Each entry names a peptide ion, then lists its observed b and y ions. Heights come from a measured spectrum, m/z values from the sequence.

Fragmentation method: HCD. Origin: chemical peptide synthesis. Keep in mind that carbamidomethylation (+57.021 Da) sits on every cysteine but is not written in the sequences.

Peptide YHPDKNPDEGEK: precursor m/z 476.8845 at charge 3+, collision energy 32
301.130 / 1000 "b2", 564.762 / 600 "y10^2", 674.299 / 530 "y6", 337.653 / 180 "y6^2", 462.219 / 180 "y4", 788.342 / 180 "y7", 147.113 / 120 "y1", 333.177 / 120 "y3",
577.246 / 100 "y5", 1031.464 / 90 "y9", 458.722 / 80 "y8^2", 916.437 / 80 "y8", 516.236 / 70 "y9^2", 641.304 / 30 "b5", 276.155 / 20 "y2", 513.209 / 20 "b4",
633.291 / 20 "y11^2"

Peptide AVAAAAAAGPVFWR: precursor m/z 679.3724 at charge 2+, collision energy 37
242.150 / 1000 "b3", 761.409 / 1000 "y6", 832.446 / 830 "y7", 903.484 / 800 "y8", 171.113 / 770 "b2", 974.521 / 760 "y9", 313.187 / 490 "b4", 1045.558 / 490 "y10",
704.388 / 360 "y5", 175.119 / 330 "y1", 384.224 / 330 "b5", 455.261 / 270 "b6", 1116.595 / 190 "y11", 1187.632 / 170 "y12", 508.267 / 140 "y3", 361.198 / 130 "y2",
526.298 / 110 "b7", 607.335 / 20 "y4", 597.336 / 10 "b8"

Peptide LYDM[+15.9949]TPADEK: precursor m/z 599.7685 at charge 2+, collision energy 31
922.382 / 1000 "y8", 559.272 / 650 "y5", 923.382 / 340 "b8", 660.320 / 290 "y6", 277.155 / 250 "b2", 1085.446 / 250 "y9", 276.155 / 230 "y2", 807.355 / 230 "y7",
543.226 / 210 "y9^2", 147.113 / 170 "y1", 392.182 / 150 "b3", 391.182 / 100 "y3", 808.355 / 70 "b7", 539.217 / 40 "b4", 461.695 / 30 "y8^2", 462.219 / 30 "y4",
640.265 / 30 "b5"

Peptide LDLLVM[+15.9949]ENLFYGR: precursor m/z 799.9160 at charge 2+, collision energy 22
1045.477 / 1000 "y8", 1144.546 / 780 "y9", 342.202 / 630 "b3", 395.204 / 450 "y3", 685.860 / 430 "y11^2", 455.286 / 410 "b4", 542.272 / 380 "y4", 898.442 / 360 "y7",
554.355 / 340 "b5", 232.140 / 320 "y2", 769.399 / 240 "y6", 629.318 / 220 "y10^2", 1057.560 / 180 "b9", 1257.630 / 180 "y10", 701.390 / 140 "b6", 1204.628 / 130 "b10",
572.776 / 110 "y9^2", 655.356 / 100 "y5", 830.433 / 100 "b7", 229.118 / 90 "b2", 743.374 / 80 "y12^2", 1367.692 / 80 "b11", 1424.713 / 70 "b12", 175.119 / 60 "y1",
944.476 / 50 "b8", 523.242 / 30 "y8^2"

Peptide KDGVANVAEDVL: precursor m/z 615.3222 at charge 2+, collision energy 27
999.474 / 1000 "b10", 500.241 / 340 "b10^2", 1098.543 / 220 "b11", 684.367 / 210 "b7", 755.405 / 180 "b8", 132.102 / 140 "y1", 884.447 / 120 "b9", 231.170 / 100 "y2",
378.206 / 70 "b8^2", 400.219 / 70 "b4", 442.727 / 70 "b9^2", 549.775 / 60 "b11^2", 471.256 / 50 "b5", 585.299 / 50 "b6", 342.687 / 40 "b7^2", 244.129 / 20 "b2"

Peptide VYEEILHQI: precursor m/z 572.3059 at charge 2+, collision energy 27
881.473 / 1000 "y7", 263.139 / 470 "b2", 397.219 / 390 "y3", 752.430 / 360 "y6", 1044.536 / 330 "y8", 132.102 / 210 "y1", 510.303 / 200 "y4", 623.388 / 200 "y5",
521.224 / 130 "b4", 522.772 / 100 "y8^2", 392.182 / 70 "b3", 260.160 / 60 "y2"

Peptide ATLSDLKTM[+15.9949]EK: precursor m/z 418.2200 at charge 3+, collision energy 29
484.242 / 1000 "y8^2", 540.784 / 910 "y9^2", 383.212 / 420 "y6^2", 524.238 / 400 "y4", 967.477 / 370 "y8", 591.308 / 350 "y10^2", 652.333 / 320 "y5", 173.092 / 280 "b2",
440.726 / 200 "y7^2", 765.417 / 180 "y6", 880.444 / 180 "y7", 147.113 / 110 "y1", 423.191 / 70 "y3", 276.155 / 50 "y2", 326.670 / 40 "y5^2"

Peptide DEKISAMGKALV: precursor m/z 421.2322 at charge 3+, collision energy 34
487.324 / 1000 "y5", 118.086 / 760 "y1", 486.256 / 270 "b4", 644.325 / 260 "b6", 245.077 / 230 "b2", 573.288 / 210 "b5", 618.364 / 210 "y6", 373.172 / 180 "b3",
231.170 / 130 "y2", 430.302 / 110 "y4", 309.686 / 100 "y6^2", 516.263 / 70 "b10^2", 302.207 / 60 "y3", 509.310 / 50 "y10^2", 287.148 / 40 "b5^2", 322.666 / 20 "b6^2",
689.401 / 20 "y7", 775.365 / 20 "b7", 776.433 / 20 "y8", 832.387 / 10 "b8"

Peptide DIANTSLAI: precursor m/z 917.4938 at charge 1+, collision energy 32
229.118 / 1000 "b2", 515.246 / 710 "b5", 300.155 / 620 "b3", 414.198 / 410 "b4", 602.278 / 320 "b6", 715.362 / 130 "b7", 786.399 / 130 "b8", 203.139 / 120 "y2",
132.102 / 80 "y1", 316.223 / 50 "y3"